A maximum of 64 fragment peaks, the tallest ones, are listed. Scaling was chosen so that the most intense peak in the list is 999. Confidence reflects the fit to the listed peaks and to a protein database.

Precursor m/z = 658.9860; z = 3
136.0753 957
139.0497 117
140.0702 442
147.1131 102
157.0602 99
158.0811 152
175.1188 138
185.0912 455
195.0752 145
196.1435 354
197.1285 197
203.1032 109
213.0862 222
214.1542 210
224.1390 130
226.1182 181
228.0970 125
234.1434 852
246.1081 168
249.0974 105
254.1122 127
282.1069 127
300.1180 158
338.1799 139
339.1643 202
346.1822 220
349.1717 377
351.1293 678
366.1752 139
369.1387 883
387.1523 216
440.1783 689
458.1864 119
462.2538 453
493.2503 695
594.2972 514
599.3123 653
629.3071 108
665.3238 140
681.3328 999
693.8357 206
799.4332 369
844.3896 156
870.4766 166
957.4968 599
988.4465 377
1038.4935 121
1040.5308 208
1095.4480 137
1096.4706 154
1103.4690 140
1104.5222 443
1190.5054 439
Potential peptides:
1) ETSSALGPQM(+15.99)SATVHLDSK - almost certain
Theoretical neutral mass: 1973.9364 Da; Precursor mass error: -0.1 ppm; Bond coverage: 11 of 18; Precursor neutral mass: 1973.936 Da; Cleavage: one end was not made by the enzyme; Order not shown by the fragments: E1-L6, P8-Q9, T13-V14
Assigned peaks: 147.1131 y(1), 234.1434 y(2), 349.1717 y(3), 462.2538 y(4), 599.3123 y(5), 799.4332 y(7), 870.4766 y(8), 957.4968 y(9), 1104.5222 y(10), 665.3238 y(12)²⁺, 693.8357 y(13)²⁺, 1040.5308 y(10)-CH4SO, 213.0862 b(2)-H2O, 300.1180 b(3)-H2O, 387.1523 b(4)-H2O, 458.1864 b(5)-H2O, 203.1032 a(2), 228.0970 int. SSA-H2O, 246.1081 int. SSA, 338.1799 int. TVH, 366.1752 int. HLD

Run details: The protease used was trypsin. The experiment used Q Exactive Plus as its mass spectrometer.